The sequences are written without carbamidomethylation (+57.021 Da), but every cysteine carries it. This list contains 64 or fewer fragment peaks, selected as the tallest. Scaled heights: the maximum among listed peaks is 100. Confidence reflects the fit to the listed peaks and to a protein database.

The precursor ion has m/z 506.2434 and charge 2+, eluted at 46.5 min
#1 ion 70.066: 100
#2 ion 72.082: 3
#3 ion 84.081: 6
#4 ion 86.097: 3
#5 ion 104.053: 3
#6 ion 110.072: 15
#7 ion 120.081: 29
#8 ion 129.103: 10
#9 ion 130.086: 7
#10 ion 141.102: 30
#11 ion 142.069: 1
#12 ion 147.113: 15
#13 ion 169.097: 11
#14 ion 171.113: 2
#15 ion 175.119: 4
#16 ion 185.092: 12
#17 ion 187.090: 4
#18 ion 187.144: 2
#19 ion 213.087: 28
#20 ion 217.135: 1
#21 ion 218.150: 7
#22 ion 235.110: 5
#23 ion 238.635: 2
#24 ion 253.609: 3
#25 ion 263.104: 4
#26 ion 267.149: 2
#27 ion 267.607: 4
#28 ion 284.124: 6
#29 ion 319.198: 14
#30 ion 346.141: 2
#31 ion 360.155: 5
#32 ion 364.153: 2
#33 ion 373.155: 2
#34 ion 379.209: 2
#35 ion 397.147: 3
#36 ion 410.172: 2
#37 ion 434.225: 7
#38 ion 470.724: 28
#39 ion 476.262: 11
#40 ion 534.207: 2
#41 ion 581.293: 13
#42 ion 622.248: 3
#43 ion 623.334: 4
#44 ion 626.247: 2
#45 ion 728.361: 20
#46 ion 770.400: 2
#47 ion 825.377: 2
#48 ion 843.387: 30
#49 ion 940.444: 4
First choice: APDFFDTAK
Est. probability: 0.99
PTMs: none
Elemental formula: C47H66N10O15
Share of listed intensity explained: 83%
Cleavages seen: 8 of 8
Order taken from the database: none
Peak labels: immonium P 70.066, immonium K-NH3 84.081, immonium F 120.081, y1-H2O 129.103, y1-NH3 130.086, a2 141.102, y1 147.113, b2 169.097, internal PD-CO 185.092, internal PD 213.087, y2 218.150, internal DF 263.104, b3 284.124, y3 319.198, internal FDT-H2O 346.141, internal PDF 360.155, internal FDT 364.153, internal DFF 410.172, y4 434.225, y8++ 470.724, y5 581.293, internal PDFFD 622.248, y6 728.361, y7-H2O 825.377, y7 843.387, y8 940.444

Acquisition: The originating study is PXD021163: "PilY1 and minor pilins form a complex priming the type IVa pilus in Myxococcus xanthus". Taxonomy: Myxococcus xanthus DK 1622. Sample conditions: strain: DK1622 derivative. The sample was digested using trypsin. The instrument used was Q Exactive.